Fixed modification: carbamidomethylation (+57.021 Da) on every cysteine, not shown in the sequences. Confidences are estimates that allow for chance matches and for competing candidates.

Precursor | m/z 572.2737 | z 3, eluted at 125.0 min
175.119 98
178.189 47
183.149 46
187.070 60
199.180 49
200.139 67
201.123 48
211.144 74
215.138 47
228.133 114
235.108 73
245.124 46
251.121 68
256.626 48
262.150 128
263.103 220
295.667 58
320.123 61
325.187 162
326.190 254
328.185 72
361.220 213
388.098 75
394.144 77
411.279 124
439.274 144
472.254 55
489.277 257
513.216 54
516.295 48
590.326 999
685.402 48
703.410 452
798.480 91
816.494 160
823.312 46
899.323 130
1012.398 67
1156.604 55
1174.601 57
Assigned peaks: 175.12 [y1 +R], 262.15 [y2 +S], 361.22 [y3 +V], 489.28 [y4 +Q], 590.33 [y5 +T], 295.67 [y5++], 703.41 [y6 +L], 816.49 [y7 +L], 1174.60 [y11], 263.10 [b2 +FD], 394.14 [b3 +M], 899.32 [b8], 245.12 [y2-NH3], 472.25 [y4-NH3], 685.40 [y6-H2O], 798.48 [y7-H2O], 1156.60 [y11-H2O], 235.11 [a2], 187.07 [internal GE], 200.14 [internal QV-CO], 215.14 [internal LT], 228.13 [internal QV], 320.12 [internal FGD]
Suggested sequence: FDMFGDGELLTQVSR
Estimated confidence: confident
Alternative assignments: none found
Elemental formula: C75H115N19O25S; Calculated monoisotopic mass: 1713.8032 Da; Matched intensity: 71%; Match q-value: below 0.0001; Measured neutral mass: 1713.799 Da

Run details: Derived from Homo sapiens. Sample conditions: material: retinal pigment epithelium, organelle-enriched fraction; clinical group: early AMD (Minnesota Grading System stage 2). Cleavage enzyme: trypsin. MS used: Orbitrap Fusion Lumos.